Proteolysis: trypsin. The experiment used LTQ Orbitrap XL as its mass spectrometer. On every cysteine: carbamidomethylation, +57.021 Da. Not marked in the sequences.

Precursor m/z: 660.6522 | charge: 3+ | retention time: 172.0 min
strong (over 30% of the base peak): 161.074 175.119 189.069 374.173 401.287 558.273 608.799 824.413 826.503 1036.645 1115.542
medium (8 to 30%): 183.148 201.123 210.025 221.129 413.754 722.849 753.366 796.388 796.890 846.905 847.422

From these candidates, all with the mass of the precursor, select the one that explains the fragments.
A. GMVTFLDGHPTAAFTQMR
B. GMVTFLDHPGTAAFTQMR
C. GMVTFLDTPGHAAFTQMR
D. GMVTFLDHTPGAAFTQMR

C; GMVTFLDTPGHAAFTQMR. Matched b and y ions by option: 8 for A, 8 for B, 10 for C and 8 for D.

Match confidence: 0.99
Identified fragments: 161.07 -> a2; 175.12 -> y1; 189.07 -> b2; 201.12 -> int(VT); 558.27 -> y10++; 608.80 -> y11++; 722.85 -> y13++; 753.37 -> y6; 796.39 -> y14++; 796.89 -> y14++ isotope; 824.41 -> y7; 846.91 -> y15++; 1115.54 -> y10